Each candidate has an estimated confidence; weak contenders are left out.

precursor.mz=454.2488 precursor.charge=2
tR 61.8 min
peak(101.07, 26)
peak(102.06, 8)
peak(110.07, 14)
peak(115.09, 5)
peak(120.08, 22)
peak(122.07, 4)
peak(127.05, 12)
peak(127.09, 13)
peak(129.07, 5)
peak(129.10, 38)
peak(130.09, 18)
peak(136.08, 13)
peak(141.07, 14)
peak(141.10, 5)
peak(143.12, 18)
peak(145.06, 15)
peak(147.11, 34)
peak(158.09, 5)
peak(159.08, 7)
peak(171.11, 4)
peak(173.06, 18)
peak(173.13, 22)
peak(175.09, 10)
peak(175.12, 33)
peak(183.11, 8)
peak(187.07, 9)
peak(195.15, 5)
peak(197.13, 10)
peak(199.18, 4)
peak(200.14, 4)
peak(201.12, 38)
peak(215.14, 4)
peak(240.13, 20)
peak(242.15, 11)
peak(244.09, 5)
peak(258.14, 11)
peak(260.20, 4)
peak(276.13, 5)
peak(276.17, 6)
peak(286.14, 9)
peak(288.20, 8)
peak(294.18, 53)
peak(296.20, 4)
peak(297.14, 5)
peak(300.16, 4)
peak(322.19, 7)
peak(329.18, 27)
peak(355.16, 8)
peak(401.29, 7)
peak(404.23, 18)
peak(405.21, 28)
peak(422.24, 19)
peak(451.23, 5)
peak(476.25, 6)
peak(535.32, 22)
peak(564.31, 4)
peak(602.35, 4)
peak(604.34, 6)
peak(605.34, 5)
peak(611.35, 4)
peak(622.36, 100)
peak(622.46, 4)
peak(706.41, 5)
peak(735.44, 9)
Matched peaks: 147.11 (y1 +K); 294.18 (y2 +F); 422.24 (y3 +Q); 535.32 (y4 +L); 622.36 (y5 +S); 735.44 (y6 +L); 173.06 (b2 +DG); 286.14 (b3 +L); 129.10 (y1-H2O); 130.09 (y1-NH3); 276.17 (y2-H2O); 404.23 (y3-H2O); 405.21 (y3-NH3); 604.34 (y5-H2O); 605.34 (y5-NH3); 355.16 (b4-H2O); 145.06 (a2); 258.14 (a3); 143.12 (int GL-CO); 171.11 (int GL); 173.13 (int LS-CO); 183.11 (int LS-H2O); 201.12 (int LS); 242.15 (int LQ); 276.13 (int QF); 329.18 (int SLQ); 476.25 (int SLQF); 101.07 (imm Q); 120.08 (imm F)
Likeliest peptide: DGLSLQFK
Confidence in the match: 0.99
Mods: none
Calculated monoisotopic mass: 906.4811 Da
Explained intensity: 69%
Bond coverage: 6 of 7
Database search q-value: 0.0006
Protein match: Ral GTPase-activating protein subunit alpha-1 (RALGAPA1, Q6GYQ0)
Taxon: Homo sapiens
Precursor neutral mass: 906.483 Da
Residues whose order the peaks leave open: D1-G2

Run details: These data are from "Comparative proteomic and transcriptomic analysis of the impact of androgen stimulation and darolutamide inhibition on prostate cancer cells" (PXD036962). This one is from Homo sapiens. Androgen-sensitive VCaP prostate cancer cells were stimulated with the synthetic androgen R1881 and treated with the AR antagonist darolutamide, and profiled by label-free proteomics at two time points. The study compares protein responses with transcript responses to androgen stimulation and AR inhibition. Experimental condition: strain: VCaP; material: prostate cancer cell line. The digest was prepared with trypsin. Setup: Q Exactive Plus, HCD.